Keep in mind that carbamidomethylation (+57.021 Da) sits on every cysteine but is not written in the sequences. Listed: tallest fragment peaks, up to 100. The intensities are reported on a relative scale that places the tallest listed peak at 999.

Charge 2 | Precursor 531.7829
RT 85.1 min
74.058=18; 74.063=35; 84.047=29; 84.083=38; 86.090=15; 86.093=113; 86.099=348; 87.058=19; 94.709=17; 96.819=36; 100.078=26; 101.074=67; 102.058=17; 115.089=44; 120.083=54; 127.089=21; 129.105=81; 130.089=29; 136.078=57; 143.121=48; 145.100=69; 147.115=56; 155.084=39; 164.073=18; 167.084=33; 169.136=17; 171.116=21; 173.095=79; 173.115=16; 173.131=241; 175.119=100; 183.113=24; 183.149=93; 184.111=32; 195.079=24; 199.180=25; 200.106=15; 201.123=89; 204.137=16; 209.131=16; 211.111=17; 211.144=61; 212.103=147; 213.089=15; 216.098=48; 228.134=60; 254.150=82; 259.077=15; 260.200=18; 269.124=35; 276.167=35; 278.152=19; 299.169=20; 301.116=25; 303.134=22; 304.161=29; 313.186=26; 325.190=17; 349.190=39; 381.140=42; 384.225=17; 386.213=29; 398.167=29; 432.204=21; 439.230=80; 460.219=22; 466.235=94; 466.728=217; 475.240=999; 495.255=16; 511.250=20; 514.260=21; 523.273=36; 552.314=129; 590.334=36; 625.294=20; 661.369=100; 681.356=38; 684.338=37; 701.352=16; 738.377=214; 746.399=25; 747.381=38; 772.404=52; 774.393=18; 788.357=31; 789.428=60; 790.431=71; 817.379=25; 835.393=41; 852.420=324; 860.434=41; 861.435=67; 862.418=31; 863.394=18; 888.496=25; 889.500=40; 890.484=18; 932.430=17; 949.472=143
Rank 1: IPNGELYTR, probability 0.99
Calculated monoisotopic mass: 1061.5506 Da; Bond coverage: 8 of 8; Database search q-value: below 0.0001; Order taken from the database: none
Matched peaks: 175.119 y1; 183.149 a2; 211.144 b2; 212.103 int(PN); 269.124 int(PNG); 276.167 y2; 301.116 int(NGE); 325.190 b3; 398.167 int(PNGE); 439.230 y3; 466.235 y8-H2O^2; 466.728 y8-NH3^2; 475.240 y8^2; 511.250 b5; 523.273 p-NH3^2; 552.314 y4; 681.356 y5; 738.377 y6; 835.393 y7-NH3; 852.420 y7; 949.472 y8

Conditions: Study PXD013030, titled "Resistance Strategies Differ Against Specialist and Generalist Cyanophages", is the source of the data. The study examines how naturally resistant marine Synechococcus cyanobacteria resist infection by specialist and generalist cyanophages, and whether resistance acts outside the cell (blocking entry) or inside it (arrest during infection). Proteomics was run on cyanobacterial cultures infected with cyanophages, plus an uninfected culture. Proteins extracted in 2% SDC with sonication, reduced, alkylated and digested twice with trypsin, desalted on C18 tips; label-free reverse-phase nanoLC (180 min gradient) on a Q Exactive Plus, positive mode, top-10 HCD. Sample conditions: organism: Synechococcus; treatment: uninfected. The peptides come from proteins digested with trypsin. Spectra were acquired by HCD fragmentation.